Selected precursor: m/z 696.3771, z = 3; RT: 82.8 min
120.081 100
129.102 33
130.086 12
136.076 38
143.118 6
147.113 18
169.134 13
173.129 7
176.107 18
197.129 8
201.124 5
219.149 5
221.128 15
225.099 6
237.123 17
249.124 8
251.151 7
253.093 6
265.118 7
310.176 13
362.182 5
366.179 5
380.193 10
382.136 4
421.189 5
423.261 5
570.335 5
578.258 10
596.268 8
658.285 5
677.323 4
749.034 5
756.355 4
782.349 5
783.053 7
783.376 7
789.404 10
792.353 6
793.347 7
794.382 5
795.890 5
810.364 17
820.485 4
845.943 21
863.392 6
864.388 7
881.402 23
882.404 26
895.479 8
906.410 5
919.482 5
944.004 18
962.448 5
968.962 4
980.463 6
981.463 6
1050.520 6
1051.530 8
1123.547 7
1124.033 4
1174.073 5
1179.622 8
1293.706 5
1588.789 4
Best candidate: VTPVLTEYLYRDYISVR
How sure: 0.90
PTMs: none | Chemical formula: C97H151N23O28 | Error: -0.2 ppm | Share of listed intensity explained: 17% | Backbone bonds with an ion: 5 of 16 | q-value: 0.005 | Observed mass: 2086.109 Da | Order taken from the database: V1-T2, T6-Y10, R11-R17
Labelled peaks:
* 136.076 = immonium Y
* 173.129 = a(2)
* 201.124 = b(2)
* 789.404 = y(12)++
* 845.943 = y(13)++
* 895.479 = y(14)++
* 944.004 = y(15)++
* 1179.622 = b(10)

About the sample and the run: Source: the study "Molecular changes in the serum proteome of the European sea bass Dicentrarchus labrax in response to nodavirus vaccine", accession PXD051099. The analysed material came from Dicentrarchus labrax. Protein digestion was performed with trypsin. Note that the instrument was Orbitrap Exploris 480.